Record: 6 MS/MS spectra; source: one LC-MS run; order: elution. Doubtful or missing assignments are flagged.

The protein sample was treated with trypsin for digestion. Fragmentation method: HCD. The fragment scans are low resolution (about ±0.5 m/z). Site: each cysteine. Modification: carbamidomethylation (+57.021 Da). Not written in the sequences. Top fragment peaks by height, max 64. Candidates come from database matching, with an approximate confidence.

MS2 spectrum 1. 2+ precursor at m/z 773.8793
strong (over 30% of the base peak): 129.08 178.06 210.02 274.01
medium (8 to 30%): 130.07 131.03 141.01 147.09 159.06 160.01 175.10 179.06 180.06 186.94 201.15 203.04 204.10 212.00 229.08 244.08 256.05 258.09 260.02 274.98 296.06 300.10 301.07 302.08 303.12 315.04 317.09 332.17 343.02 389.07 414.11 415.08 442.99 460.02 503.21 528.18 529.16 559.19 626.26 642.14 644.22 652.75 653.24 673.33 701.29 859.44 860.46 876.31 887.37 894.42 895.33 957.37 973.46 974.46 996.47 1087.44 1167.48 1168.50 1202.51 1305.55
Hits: {"ASDADLN[+0.9840]WNNLKGK": "65%", "ASDADLNWN[+0.9840]NLKGK": "25%"}
The fragments leave the site open.
Peaks accounted for, taking the likeliest candidate: 129.08 y1-18, 141.01 b2-18, 147.09 y1, 204.10 y2, 256.05 b3-18, 274.01 b3, 317.09 a4, 332.17 y3, 460.02 b5, 559.19 y5, 673.33 y6, 859.44 y7, 974.46 y8, 1087.44 y9, 1202.51 y10

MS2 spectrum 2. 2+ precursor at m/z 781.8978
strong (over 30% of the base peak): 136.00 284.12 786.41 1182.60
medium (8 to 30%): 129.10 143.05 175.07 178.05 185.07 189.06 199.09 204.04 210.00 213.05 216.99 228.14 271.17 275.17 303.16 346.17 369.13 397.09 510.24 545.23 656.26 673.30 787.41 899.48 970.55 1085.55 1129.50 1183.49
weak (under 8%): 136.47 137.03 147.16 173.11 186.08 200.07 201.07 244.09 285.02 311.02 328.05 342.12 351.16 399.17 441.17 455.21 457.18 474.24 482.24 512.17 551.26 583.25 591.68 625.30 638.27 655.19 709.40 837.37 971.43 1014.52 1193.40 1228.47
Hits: {"DTYPDAILQAQAAGK at M+1": "99%"}
Mods: none
Peaks accounted for: 129.10 y1-18, 136.00 Y immonium, 147.16 y1, 189.06 a2, 199.09 b2-18, 204.04 y2, 216.99 b2, 275.17 y3, 346.17 y4, 457.18 y5-17, 474.24 y5, 545.23 y6, 656.26 y7-17, 673.30 y7, 786.41 y8, 787.41 y8 M+1, 899.48 y9, 970.55 y10, 971.43 y10 M+1, 1085.55 y11, 1182.60 y12, 1183.49 y12 M+1

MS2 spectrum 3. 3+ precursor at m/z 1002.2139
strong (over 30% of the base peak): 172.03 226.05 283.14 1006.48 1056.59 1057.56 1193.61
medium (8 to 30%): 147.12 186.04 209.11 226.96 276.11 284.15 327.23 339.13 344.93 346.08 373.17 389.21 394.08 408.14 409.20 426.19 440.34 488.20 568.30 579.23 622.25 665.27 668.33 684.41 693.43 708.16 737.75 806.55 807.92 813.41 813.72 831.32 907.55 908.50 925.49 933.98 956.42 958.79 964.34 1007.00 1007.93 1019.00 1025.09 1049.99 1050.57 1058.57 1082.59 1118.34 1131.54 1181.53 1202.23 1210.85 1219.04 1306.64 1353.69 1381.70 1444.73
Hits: {"[+43.0058]-LEPGQPQLSPGISTIHLHPQFPVVIEK": "75%"}
Peaks accounted for: 147.12 y1, 276.11 y2, 389.21 y3, 488.20 y4, 568.30 b5, 665.27 b6, 684.41 y6, 813.41 y22^3 or y7-18, 1006.48 y18^2, 1049.99 y19^2, 1056.59 y9, 1057.56 y9 M+1, 1193.61 y10, 1219.04 y22^2, 1306.64 y11

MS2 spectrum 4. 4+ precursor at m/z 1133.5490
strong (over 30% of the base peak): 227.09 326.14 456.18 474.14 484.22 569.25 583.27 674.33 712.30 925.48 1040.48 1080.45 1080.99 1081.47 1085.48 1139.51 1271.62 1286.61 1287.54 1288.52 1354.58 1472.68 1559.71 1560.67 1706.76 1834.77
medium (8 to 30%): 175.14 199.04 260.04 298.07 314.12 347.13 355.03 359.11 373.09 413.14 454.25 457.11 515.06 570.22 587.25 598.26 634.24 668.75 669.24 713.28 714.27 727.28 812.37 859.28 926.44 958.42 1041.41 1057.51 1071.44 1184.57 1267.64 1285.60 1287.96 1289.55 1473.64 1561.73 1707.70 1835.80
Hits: {"[+43.0058]-DTLTISGKPEVTCVVVDVGQDDPEVQFSWFVDNVEVHTAR": "55%"}
Peaks accounted for: 175.14 y1, 260.04 b2, 347.13 y3, 355.03 b3-18, 373.09 b3, 456.18 b4-18, 457.11 b4-18 M+1, 474.14 b4, 484.22 y4, 569.25 b5-18, 570.22 b5-18 M+1, 583.27 y5, 587.25 b5, 674.33 b6, 712.30 y6, 859.28 y22^3 or b8, 925.48 y8, 926.44 y8 M+1, 1040.48 y9, 1041.41 y9 M+1, 1057.51 a10, 1071.44 b20^2, 1080.45 y18^2, 1085.48 b10, 1139.51 y10, 1184.57 b11, 1267.64 b12-18 or y33^3, 1285.60 b12, 1286.61 y11, 1287.54 y11 M+1, 1287.96 y22^2, 1472.68 y12, 1473.64 y12 M+1, 1559.71 y13, 1560.67 y13 M+1, 1706.76 y14, 1707.70 y14 M+1, 1834.77 y15, 1835.80 y15 M+1

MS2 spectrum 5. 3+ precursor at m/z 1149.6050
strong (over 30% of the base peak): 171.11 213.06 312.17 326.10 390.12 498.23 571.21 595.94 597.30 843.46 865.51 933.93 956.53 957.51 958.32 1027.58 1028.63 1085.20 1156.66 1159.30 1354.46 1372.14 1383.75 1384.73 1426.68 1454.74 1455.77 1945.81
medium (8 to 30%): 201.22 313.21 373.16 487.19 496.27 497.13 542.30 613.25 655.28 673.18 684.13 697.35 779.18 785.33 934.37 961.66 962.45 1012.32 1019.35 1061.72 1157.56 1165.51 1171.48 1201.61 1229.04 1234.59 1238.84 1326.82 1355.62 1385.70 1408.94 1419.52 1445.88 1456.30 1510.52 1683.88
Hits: {"VIVVWVGTNN[+0.9840]HENTAEEVAGGIEAIVQLINTR": "25%", "VIVVWVGTN[+0.9840]NHENTAEEVAGGIEAIVQLINTR": "20%", "VIVVWVGTNNHEN[+0.9840]TAEEVAGGIEAIVQLINTR": "20%", "VIVVWVGTNNHENTAEEVAGGIEAIVQLINTR at M+1": "15%"}
Peaks accounted for, taking the likeliest candidate: 213.06 b2, 312.17 b3, 373.16 y3-17 or y6^2, 390.12 y3, 542.30 b10^2, 597.30 b5, 843.46 y7, 956.53 y8, 957.51 y8 M+1, 1027.58 y9, 1028.63 y9 M+1, 1156.66 y10, 1157.56 y10 M+1, 1201.61 b23-18^2, 1326.82 y12, 1383.75 y13, 1384.73 y13 M+1, 1454.74 y14, 1455.77 y14 M+1

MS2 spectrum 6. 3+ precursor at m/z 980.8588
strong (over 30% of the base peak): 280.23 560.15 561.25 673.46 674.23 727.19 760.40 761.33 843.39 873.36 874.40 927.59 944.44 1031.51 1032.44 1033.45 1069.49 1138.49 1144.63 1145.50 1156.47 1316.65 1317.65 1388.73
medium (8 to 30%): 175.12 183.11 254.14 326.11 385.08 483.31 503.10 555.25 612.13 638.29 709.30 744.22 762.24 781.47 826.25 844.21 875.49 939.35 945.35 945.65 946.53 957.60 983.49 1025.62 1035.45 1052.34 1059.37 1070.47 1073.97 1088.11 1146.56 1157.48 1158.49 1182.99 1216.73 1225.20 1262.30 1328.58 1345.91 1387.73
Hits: {"SGESPTANVLLSPLSVATALSALSLGAEQR at M+1": "45%", "SGESPTAN[+0.9840]VLLSPLSVATALSALSLGAEQR": "15%", "SGESPTANVLLSPLSVATALSALSLGAEQ[+0.9840]R": "10%"}
Peaks accounted for, taking the likeliest candidate: 175.12 y1, 503.10 y4, 560.15 y5, 612.13 b7-18, 673.46 y6, 727.19 b15^2 or b8-17, 744.22 b8, 760.40 y7, 826.25 b9-17, 843.39 b9, 873.36 y8, 939.35 b10-17, 944.44 y9, 945.35 y9 M+1, 983.49 y20-18^2, 1031.51 y10, 1069.49 b11, 1070.47 b11 M+1, 1138.49 b12-18, 1144.63 y11, 1156.47 b12, 1157.48 b12 M+1, 1316.65 y13, 1387.73 y14